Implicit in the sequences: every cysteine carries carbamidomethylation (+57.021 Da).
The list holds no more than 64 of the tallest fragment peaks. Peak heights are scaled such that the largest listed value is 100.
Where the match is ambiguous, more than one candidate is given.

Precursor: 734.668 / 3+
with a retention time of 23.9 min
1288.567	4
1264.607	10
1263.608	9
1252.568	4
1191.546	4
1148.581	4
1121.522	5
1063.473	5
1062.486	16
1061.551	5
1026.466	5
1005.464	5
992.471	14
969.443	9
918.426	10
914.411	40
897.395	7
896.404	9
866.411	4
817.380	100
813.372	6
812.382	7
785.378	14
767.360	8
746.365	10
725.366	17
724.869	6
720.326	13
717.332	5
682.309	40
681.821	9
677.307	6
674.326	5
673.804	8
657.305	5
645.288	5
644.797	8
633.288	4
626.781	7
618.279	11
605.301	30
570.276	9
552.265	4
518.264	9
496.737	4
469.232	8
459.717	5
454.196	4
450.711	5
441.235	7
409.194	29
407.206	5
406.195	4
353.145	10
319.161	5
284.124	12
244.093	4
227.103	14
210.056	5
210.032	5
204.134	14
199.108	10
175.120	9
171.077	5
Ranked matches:
1. TPLEESQEPEGSTPDSQQSR, 99%
Modifications: none
Matched intensity: 57%
Backbone bonds with an ion: 14 of 19
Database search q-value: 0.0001
Species: Toxoplasma gondii
Order not fixed by the main ion series: T1-P2, L3-E4, P9-E10, Q17-S19
Annotated peaks: 175.120 is y1, 199.108 is b2, 227.103 is internal-EP, 284.124 is internal-PEG, 409.194 is y7++, 441.235 is b4, 450.711 is y8-H2O++, 459.717 is y8++, 469.232 is internal-PLEE, 518.264 is y4, 552.265 is b5-H2O, 570.276 is b5, 605.301 is y5, 644.797 is y12++, 657.305 is b6, 720.326 is y6, 767.360 is b7-H2O, 785.378 is b7, 817.380 is y7, 896.404 is b8-H2O, 897.395 is b8-NH3, 914.411 is b8, 918.426 is y8, 1005.464 is y9, 1062.486 is y10, 1288.567 is y12

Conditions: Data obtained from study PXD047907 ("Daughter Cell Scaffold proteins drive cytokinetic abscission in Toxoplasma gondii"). The sample derives from Toxoplasma gondii GT1. Sample details: material: tachyzoites. The protein sample was treated with trypsin for digestion. Instrument of acquisition: Q Exactive.